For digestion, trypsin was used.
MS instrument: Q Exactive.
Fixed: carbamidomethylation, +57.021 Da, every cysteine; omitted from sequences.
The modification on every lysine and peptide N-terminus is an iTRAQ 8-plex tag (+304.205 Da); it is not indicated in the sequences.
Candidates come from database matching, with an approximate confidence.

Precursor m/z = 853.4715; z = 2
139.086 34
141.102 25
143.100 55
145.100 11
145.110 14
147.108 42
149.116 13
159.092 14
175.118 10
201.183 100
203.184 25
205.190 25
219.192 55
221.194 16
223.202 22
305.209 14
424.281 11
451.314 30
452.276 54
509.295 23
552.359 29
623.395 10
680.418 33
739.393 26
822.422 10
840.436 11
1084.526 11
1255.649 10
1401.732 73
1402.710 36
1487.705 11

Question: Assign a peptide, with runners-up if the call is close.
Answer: FGTETWGATK (confident, 99%)

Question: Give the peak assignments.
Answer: {"159.092": "immonium W", "305.209": "cleaved tag", "424.281": "a1", "451.314": "y1", "452.276": "b1", "509.295": "b2", "552.359": "y2", "623.395": "y3", "680.418": "y4", "739.393": "b4", "822.422": "b5-H2O", "840.436": "b5"}

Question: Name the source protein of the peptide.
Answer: Calreticulin (A0A3T0QHM0), residues 772 to 781.

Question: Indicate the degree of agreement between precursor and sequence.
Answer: By calculation the m/z is 853.4721, which means an error of -0.7 ppm.

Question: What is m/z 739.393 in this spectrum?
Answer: m/z 739.393 is due to b4, that is, the first 4 residues (FGTE), charge 1+.

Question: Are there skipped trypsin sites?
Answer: No missed sites.